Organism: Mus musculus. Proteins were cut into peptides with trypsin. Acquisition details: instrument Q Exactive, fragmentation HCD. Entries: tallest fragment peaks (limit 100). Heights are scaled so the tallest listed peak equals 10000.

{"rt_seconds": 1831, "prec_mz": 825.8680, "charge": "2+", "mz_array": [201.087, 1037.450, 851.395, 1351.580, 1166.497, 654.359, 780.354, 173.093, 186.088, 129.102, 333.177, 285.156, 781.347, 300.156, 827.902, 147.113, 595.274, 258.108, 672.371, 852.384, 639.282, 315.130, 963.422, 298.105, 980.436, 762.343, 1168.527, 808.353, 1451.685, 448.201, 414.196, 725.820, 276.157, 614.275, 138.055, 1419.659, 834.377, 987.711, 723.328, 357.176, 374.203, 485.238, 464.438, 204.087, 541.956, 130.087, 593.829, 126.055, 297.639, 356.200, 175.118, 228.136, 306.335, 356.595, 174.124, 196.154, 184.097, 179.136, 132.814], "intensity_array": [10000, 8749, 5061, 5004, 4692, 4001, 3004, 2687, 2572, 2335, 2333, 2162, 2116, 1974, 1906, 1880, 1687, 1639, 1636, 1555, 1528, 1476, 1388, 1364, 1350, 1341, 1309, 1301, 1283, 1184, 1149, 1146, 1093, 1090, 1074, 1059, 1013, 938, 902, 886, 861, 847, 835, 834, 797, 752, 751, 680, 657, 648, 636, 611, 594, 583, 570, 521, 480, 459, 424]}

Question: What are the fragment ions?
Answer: y1 +K (147.113); y2 +E (276.157); y3 +G (333.177); y4 +D (448.201); y5 +F (595.274); y6 +Q (723.328); y7 +G (780.354); y8 +A (851.395); y9 +E (980.436); y10 +G (1037.450); y11 +E (1166.497); y13 +GQ (1351.580); y14 2+ +V (725.820); b2 +AE (201.087); b3 +V (300.156); b4 +G (357.176); b5 +Q (485.238); b6 +E (614.275); y1-H2O (129.102); y1-NH3 (130.087); y7-H2O (762.343); y8-NH3 (834.377); y9-NH3 (963.422); y15-H2O 2+ (781.347); a2 (173.093); int. GQ (186.088); int. QE (258.108); int. VGQ (285.156); int. GQE (315.130); int. EVGQ (414.196)

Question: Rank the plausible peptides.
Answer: AEVGQEGEAGQFDGEK
Certainty: very strong
Other possibilities: nothing close